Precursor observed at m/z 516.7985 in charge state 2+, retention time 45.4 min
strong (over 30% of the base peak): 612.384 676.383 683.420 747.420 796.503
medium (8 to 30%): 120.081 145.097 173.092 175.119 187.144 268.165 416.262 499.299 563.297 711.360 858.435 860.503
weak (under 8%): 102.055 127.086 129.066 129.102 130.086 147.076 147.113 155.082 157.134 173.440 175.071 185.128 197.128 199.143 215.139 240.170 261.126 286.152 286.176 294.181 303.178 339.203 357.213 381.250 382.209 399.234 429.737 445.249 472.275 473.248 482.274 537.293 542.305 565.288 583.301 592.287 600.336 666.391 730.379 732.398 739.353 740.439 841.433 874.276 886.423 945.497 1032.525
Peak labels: a2 (145.097) | b2-H2O (155.082) | b2 (173.092) | y1 (175.119) | b3-H2O (268.165) | y2-NH3 (286.152) | b3 (286.176) | y2 (303.178) | b4-H2O (339.203) | b4 (357.213) | y3-NH3 (399.234) | y3 (416.262) | internal IALM(+15.99) (445.249) | y8-H2O(2+) (472.275) | y4-CH4SO (499.299) | y4 (563.297) | y5-CH4SO (612.384) | y5 (676.383) | y6-CH4SO (683.420) | y6 (747.420) | y7-CH4SO (796.503) | y7 (860.503)
Interpretation: ATIALM(+15.99)IQR
Estimated probability: 99%
Competing matches: none close
Precursor error: +2.6 ppm | Explained intensity: 72% | Cleavages seen: 7 of 8 | Protein: Lymphoid-specific helicase (HELLS, Q9NRZ9) | Neutral mass: 1031.582 Da | Residues the ladder does not order: A1-T2

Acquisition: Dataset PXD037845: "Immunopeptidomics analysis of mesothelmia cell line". Sample origin: Homo sapiens. Enzyme field: none; sample not digested. Instrument | Orbitrap Fusion.